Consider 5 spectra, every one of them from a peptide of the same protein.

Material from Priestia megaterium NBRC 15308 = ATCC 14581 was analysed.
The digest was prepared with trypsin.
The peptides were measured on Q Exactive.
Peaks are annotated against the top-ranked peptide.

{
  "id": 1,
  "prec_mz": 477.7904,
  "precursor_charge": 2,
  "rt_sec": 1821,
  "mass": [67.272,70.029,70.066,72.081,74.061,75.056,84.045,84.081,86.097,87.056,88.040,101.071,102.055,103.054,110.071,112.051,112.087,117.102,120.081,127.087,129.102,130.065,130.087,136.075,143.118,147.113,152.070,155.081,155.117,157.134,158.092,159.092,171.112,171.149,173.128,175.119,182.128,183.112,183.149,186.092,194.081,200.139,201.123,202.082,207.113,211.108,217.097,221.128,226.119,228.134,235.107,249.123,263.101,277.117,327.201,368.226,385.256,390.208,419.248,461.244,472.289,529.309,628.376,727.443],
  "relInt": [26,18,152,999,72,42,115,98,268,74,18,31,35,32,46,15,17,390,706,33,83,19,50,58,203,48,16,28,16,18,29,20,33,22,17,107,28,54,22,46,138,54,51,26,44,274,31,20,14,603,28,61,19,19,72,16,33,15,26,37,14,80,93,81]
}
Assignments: imm(P) at 70.066, imm(V) at 72.081, imm(Q-NH3) at 84.045, imm(L/I) at 86.097, imm(Q) at 101.071, imm(R-NH3) at 112.087, y1-NH3+ at 158.092, y1+ at 175.119, a2+ at 200.139, b2-NH3+ at 211.108, b2+ at 228.134, b3+ at 327.201, y3-NH3+ at 368.226, y3+ at 385.256, y8-H2O++ at 419.248, y4+ at 472.289, y5+ at 529.309, y6+ at 628.376, y7+ at 727.443
Proposed peptide: VQVVGSPIR, probability 0.99

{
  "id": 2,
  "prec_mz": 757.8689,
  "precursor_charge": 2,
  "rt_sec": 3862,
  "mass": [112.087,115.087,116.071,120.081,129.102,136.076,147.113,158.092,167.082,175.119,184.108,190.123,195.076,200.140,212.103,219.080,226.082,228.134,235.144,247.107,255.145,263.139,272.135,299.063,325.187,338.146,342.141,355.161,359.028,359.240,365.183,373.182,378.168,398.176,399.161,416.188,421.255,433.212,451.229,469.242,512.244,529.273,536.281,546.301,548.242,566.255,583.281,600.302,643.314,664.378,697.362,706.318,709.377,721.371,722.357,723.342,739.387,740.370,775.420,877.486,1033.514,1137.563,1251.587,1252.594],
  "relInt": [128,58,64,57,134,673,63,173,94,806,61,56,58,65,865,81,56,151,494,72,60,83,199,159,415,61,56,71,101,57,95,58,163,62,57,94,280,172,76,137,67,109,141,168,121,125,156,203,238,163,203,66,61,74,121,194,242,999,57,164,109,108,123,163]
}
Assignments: imm(R-NH3) at 112.087, imm(F) at 120.081, imm(Y) at 136.076, y1-NH3+ at 158.092, y1+ at 175.119, a2+ at 235.144, b2+ at 263.139, b3+ at 378.168, y3+ at 421.255, y4+ at 536.281, y5+ at 664.378, y7+ at 877.486, y9+ at 1137.563, y10+ at 1252.594
Proposed peptide: YVDMENVKDVFR, probability 0.99

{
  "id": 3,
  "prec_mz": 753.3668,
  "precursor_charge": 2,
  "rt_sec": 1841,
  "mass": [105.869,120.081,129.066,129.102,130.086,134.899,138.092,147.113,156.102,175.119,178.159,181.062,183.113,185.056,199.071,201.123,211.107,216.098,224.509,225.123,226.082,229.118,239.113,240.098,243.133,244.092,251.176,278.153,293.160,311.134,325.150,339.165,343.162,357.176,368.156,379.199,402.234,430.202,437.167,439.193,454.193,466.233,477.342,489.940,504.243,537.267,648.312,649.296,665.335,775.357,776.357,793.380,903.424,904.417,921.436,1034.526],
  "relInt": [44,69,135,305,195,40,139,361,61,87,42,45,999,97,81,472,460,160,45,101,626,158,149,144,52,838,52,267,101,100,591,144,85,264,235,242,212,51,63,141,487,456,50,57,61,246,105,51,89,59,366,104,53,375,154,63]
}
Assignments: y1-H2O+ at 129.102, y1-NH3+ at 130.086, y1+ at 147.113, a2+ at 201.123, b2-H2O+ at 211.107, int NE-CO at 216.098, int EL-H2O at 225.123, int NE-H2O at 226.082, b2+ at 229.118, int EL at 243.133, int NE at 244.092, y2+ at 278.153, b3-H2O+ at 325.150, int NEL-H2O at 339.165, b3+ at 343.162, int NEL at 357.176, y3+ at 379.199, b4-H2O+ at 454.193, y4+ at 466.233, y5+ at 537.267, y6-NH3+ at 648.312, y6+ at 665.335, y7-NH3+ at 776.357, y7+ at 793.380, y8-H2O+ at 903.424, y8-NH3+ at 904.417, y8+ at 921.436, y9+ at 1034.526
Proposed peptide: EVNELQQQASTMK, probability 0.99

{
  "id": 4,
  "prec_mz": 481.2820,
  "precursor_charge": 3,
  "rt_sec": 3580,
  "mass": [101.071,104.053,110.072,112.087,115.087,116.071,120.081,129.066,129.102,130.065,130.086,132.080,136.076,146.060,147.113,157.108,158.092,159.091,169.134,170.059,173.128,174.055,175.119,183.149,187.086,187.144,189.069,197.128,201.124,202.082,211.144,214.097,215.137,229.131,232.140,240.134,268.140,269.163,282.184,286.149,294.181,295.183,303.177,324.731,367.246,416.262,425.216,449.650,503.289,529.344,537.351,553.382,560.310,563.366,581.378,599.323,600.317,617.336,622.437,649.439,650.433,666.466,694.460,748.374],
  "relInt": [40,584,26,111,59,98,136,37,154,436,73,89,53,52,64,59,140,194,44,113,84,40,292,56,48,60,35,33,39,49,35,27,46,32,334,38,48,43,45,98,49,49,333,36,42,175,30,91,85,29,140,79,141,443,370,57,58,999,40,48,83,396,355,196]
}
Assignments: int GA-CO at 101.071, imm(M) at 104.053, imm(R-NH3) at 112.087, int GA at 129.066, y1-H2O+ at 157.108, y1-NH3+ at 158.092, int SL-CO at 173.128, y1+ at 175.119, int PI-CO at 183.149, int LT-CO at 187.144, int MG at 189.069, int LT-H2O at 197.128, int SL at 201.124, int GGS at 202.082, int PI at 211.144, int LT at 215.137, y2-NH3+ at 229.131, b5-H2O++ at 282.184, y3-NH3+ at 286.149, y3+ at 303.177, b3+ at 367.246, y4+ at 416.262, y5+ at 503.289, a5+ at 553.382, y6+ at 560.310, b5-H2O+ at 563.366, b5+ at 581.378, y7-H2O+ at 599.323, y7-NH3+ at 600.317, y7+ at 617.336, a6+ at 666.466, b6+ at 694.460, y8+ at 748.374
Proposed peptide: RPILTIMGGSLGAR, probability 0.99

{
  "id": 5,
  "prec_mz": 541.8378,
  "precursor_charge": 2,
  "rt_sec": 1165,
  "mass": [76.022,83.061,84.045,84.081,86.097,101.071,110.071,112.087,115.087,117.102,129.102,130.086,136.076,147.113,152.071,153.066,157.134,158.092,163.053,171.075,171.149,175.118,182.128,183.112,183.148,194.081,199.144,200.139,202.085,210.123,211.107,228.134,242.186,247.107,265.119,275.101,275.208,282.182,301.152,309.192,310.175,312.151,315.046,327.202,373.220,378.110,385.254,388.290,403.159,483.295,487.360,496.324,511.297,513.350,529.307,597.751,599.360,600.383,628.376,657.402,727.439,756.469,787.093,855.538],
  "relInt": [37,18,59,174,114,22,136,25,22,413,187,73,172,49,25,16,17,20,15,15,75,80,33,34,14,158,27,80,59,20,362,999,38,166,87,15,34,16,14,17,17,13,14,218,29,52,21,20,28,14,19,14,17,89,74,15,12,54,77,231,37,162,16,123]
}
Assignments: imm(Q-NH3) at 84.045, imm(K-NH3) at 84.081, imm(L/I) at 86.097, imm(Q) at 101.071, imm(R-NH3) at 112.087, y1-H2O+ at 129.102, y1-NH3+ at 130.086, y1+ at 147.113, int VV-CO at 171.149, int VV at 199.144, a2+ at 200.139, b2-H2O+ at 210.123, b2-NH3+ at 211.107, b2+ at 228.134, b3-H2O+ at 309.192, b3-NH3+ at 310.175, b3+ at 327.202, b5+ at 483.295, y4-NH3+ at 496.324, y4+ at 513.350, y5+ at 600.383, y6+ at 657.402, y7+ at 756.469, y8+ at 855.538
Proposed peptide: VQVVGSPIRK, probability 0.99

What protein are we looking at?
UDP-N-acetylglucosamine--N-acetylmuramyl-(pentapeptide) pyrophosphoryl-undecaprenol N-acetylglucosamine transferase (murG, A0A0B6AZZ7).

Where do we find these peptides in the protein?
YVDMENVKDVFR (66-77), VQVVGSPIR (158-166), VQVVGSPIRK (158-167), RPILTIMGGSLGAR (187-200), EVNELQQQASTMK (320-332).

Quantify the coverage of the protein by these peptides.
Covered: 49 of 355 residues = 14%.